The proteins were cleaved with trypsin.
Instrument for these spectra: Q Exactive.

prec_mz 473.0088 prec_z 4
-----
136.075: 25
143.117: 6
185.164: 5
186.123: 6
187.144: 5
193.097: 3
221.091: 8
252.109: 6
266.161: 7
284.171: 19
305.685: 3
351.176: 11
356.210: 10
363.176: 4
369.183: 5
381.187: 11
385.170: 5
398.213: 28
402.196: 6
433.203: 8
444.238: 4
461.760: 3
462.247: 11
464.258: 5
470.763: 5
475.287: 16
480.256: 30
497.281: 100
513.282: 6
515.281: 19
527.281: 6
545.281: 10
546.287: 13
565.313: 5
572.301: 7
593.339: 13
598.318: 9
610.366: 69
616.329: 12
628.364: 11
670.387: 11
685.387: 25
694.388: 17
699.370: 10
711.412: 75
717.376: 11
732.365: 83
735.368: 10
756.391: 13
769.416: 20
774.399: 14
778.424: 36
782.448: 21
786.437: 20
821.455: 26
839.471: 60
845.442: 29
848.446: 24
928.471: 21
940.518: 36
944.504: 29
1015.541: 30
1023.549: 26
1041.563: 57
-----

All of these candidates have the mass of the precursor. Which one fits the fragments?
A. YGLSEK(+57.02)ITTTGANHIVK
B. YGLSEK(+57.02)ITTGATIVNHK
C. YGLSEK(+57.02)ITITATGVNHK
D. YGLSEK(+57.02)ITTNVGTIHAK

B
Matched b and y ions per candidate: 11 for A, 17 for B, 11 for C and 9 for D.

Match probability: 85%
Ions assigned: 284.171 [y2], 398.213 [y3], 497.281 [y4], 610.366 [y5], 305.685 [y5++], 711.412 [y6], 356.210 [y6++], 782.448 [y7], 839.471 [y8], 940.518 [y9], 470.763 [y9++], 1041.563 [y10], 670.387 [y12++], 778.424 [y14++], 221.091 [b2], 735.368 [b6], 848.446 [b7], 266.161 [y2-H2O], 381.187 [y3-NH3], 480.256 [y4-NH3], 593.339 [y5-NH3], 694.388 [y6-NH3], 821.455 [y8-H2O], 461.760 [y9-H2O++], 462.247 [y9-NH3++], 1023.549 [y10-H2O], 769.416 [y14-H2O++], 545.281 [b10-H2O++], 193.097 [a2], 252.109 [NH internal], 351.176 [VNH internal], 402.196 [SEK(+57.02) internal], 464.258 [IVNH internal], 515.281 [LSEK(+57.02) internal], 136.075 [immonium Y]